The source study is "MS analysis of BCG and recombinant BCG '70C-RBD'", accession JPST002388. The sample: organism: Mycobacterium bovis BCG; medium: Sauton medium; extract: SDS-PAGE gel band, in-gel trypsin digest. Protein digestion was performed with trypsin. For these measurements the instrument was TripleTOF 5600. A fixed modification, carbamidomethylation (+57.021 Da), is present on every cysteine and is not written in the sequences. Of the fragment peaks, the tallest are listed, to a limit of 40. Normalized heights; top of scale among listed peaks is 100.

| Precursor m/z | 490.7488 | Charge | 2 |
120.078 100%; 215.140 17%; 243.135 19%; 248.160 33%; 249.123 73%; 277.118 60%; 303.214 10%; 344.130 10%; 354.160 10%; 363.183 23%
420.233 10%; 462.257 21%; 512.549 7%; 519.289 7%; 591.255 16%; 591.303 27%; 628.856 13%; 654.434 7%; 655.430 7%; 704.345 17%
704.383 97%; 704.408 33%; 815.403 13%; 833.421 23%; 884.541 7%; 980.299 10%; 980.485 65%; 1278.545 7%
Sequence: FEIEVDTK (prob. 99%)
Molecular formula: C44H69N9O16
Theoretical neutral mass: 979.4862 Da
Mass error: -3.2 ppm
Explained intensity: 68%
Bond coverage: 6 of 7
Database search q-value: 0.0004
Precursor neutral mass: 979.483 Da
Stretches of unproven order: T7-K8
Annotation: F immonium at 120.078; internal EI-CO at 215.140; internal EI at 243.135; y2 at 248.160; a2 at 249.123; b2 at 277.118; y3 at 363.183; y4 at 462.257; y5 at 591.303; y6 at 704.383; y7-H2O at 815.403; y7 at 833.421